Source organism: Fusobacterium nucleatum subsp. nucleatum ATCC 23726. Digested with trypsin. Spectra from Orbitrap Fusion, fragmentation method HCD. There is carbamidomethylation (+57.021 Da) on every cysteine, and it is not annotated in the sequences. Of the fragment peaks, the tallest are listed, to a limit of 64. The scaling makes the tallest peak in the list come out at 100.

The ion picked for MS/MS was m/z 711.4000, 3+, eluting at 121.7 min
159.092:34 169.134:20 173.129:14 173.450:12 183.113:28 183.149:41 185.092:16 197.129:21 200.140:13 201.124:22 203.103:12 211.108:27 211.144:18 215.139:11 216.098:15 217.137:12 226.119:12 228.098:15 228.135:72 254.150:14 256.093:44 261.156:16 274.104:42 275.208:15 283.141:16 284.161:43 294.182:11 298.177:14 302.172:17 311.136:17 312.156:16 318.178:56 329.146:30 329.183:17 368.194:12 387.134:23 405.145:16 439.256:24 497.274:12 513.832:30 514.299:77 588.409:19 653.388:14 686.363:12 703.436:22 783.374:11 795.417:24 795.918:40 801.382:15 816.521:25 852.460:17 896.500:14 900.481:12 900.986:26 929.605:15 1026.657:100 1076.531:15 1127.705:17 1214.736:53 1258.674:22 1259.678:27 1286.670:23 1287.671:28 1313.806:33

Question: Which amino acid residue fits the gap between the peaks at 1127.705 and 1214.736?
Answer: The two peaks differ by 87.031; this matches serine (S), residue mass 87.032.

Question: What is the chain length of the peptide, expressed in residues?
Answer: Peptide length = 20 residues.

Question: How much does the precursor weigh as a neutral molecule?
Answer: 2131.178 Da = 3 × (m/z − 1.00728).

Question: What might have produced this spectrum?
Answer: N(+0.98)GTMITTVVSTPLLDTIVKK
Match confidence: 98%

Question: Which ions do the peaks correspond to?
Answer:
256.093	b3-H2O+
274.104	b3+
275.208	y2+
284.161	TTV-H2O internal
302.172	TTV internal
387.134	b4-H2O+
405.145	b4+
439.256	PLLD internal
513.832	y9++
588.409	y5+
653.388	PLLDTI internal
703.436	y6+
801.382	b8-H2O+
816.521	y7+
929.605	y8+
1026.657	y9+
1127.705	y10+
1214.736	y11+
1313.806	y12+